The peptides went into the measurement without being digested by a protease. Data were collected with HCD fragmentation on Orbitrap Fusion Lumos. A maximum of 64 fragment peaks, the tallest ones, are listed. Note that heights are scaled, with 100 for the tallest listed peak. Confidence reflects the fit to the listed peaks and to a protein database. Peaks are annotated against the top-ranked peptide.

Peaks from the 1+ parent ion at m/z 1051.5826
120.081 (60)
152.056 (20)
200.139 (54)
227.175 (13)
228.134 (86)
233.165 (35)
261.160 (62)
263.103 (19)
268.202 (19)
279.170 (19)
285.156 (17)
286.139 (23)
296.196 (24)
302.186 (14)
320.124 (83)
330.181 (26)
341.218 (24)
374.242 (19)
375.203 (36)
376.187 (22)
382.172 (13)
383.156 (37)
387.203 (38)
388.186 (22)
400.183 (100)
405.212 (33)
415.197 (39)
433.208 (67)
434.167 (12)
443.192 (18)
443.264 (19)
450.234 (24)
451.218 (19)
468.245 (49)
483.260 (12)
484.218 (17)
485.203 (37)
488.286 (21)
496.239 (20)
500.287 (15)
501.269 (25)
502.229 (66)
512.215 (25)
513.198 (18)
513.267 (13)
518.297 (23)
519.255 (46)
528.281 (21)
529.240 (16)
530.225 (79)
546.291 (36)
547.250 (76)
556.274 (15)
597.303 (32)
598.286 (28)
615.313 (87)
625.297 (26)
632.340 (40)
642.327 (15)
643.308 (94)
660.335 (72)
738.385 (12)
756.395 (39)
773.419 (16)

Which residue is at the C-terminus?
Leucine or isoleucine (L/I)

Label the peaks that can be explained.
400.183,b4
643.308,b6-17
228.134,b2
320.124,internal-GDF
530.225,b5-17
547.250,b5
660.335,b6
433.208,internal-LGDF
261.160,y2-18
120.081,immonium F
200.139,a2
519.255,a5
632.340,a6
756.395,b7-17
383.156,b4-17
286.139,internal-LGD
376.187,internal-DFL
374.242,y3-18
279.170,y2
285.156,b3
773.419,b7
529.240,b5-18
642.327,b6-18
382.172,b4-18

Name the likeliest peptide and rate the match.
NLGDFLIFL (high, 99%)

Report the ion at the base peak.
The peak at m/z 400.183 is assigned to b4, which represents the first 4 residues (NLGD), charge 1+.

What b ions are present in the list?
b2, b3, b4, b5, b6 and b7.

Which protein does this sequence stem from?
Ubiquitin conjugation factor E4 A (UBE4A, Q14139), residues 631 to 639.

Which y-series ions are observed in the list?
y2.